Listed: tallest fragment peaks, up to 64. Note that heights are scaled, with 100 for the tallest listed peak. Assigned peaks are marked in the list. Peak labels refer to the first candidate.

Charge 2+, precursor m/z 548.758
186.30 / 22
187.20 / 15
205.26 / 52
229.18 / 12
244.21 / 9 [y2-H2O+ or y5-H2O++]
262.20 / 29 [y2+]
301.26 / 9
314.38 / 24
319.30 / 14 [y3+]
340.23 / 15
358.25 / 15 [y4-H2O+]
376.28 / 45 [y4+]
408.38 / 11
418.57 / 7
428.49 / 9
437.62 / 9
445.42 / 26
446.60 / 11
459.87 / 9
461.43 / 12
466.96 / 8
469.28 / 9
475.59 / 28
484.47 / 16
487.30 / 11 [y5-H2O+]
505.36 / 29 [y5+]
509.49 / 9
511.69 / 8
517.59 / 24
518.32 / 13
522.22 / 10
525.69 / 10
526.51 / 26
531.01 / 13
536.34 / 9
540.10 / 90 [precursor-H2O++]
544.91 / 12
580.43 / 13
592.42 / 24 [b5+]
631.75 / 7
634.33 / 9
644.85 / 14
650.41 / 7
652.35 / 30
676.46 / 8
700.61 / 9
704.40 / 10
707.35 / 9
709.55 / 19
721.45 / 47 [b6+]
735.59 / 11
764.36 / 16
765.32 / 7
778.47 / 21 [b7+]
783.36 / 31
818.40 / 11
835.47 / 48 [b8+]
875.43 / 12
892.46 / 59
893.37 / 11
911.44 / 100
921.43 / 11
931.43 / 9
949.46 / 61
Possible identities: {"[Acetyl]-MASFIEGGSR": "85%", "[Acetyl]-MASIFEGGSR": "10%"}
Modifications: acetylation on the N-terminus
Monoisotopic mass: 1095.5019 Da
Share of listed intensity explained: 30%
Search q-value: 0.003
Protein: Vesicle-associated membrane protein 8 isoform X1 (VAMP8, A0ABM5EPW1)
Position in protein: 1-10
Species: Pogona vitticeps
Precursor neutral mass: 1095.501 Da
Residues whose order the peaks leave open: M1-I5, S9-R10

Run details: The origin of the sample is Pogona vitticeps. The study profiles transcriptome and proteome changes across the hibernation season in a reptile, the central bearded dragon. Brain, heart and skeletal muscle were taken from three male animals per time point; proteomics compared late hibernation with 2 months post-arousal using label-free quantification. The digest was prepared with trypsin. Recorded on Orbitrap Fusion Lumos. Expect fragment mass errors of up to 0.5 m/z.